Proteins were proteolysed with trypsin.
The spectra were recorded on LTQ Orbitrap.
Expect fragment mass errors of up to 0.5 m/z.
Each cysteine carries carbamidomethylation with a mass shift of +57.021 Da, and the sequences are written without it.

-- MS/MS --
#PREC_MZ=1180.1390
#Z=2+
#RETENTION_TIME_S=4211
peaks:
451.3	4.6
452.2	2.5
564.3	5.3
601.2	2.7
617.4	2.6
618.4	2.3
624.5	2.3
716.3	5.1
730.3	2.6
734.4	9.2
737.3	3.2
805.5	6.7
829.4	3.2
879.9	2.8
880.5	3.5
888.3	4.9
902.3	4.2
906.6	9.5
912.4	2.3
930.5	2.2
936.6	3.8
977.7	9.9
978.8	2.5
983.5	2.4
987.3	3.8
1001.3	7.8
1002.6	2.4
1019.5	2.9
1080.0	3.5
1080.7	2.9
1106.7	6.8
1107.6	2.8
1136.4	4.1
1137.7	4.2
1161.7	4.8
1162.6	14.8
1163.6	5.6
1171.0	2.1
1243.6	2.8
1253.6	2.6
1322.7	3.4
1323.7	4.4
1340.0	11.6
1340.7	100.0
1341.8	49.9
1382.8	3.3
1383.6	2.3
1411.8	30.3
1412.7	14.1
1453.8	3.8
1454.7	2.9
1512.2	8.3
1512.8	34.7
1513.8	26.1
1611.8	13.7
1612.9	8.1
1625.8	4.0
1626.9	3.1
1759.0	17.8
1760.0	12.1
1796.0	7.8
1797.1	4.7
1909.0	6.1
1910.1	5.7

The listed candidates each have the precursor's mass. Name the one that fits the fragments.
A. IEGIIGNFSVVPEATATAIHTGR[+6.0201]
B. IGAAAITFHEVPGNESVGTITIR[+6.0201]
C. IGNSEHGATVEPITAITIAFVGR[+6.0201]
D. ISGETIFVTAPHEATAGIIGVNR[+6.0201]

Select D (ISGETIFVTAPHEATAGIIGVNR[+6.0201]). Matched b and y ion counts: 0 for A, 0 for B, 1 for C and 26 for D.

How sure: firm, 99%
Peak assignments:
- 451.3: y4
- 564.3: y5
- 734.4: y7
- 805.5: y8
- 906.6: y9
- 977.7: y10
- 1106.7: y11
- 1243.6: y12
- 1340.7: y13
- 1411.8: y14
- 1512.8: y15
- 1611.8: y16
- 1759.0: y17
- 879.9: y17++
- 936.6: y18++
- 987.3: y19++
- 1019.5: b10
- 1253.6: b12
- 1382.8: b13
- 1453.8: b14
- 1625.8: b16
- 1796.0: b18
- 1909.0: b19
- 1322.7: y13-H2O
- 1323.7: y13-NH3
- 730.3: b7-H2O
- 829.4: b8-H2O
- 930.5: b9-H2O
- 978.8: y10 13C
- 1107.6: y11 13C
- 1341.8: y13 13C
- 1383.6: b13 13C
- 1412.7: y14 13C
- 1454.7: b14 13C
- 1513.8: y15 13C
- 1612.9: y16 13C
- 1626.9: b16 13C
- 1760.0: y17 13C
- 1797.1: b18 13C
- 1910.1: b19 13C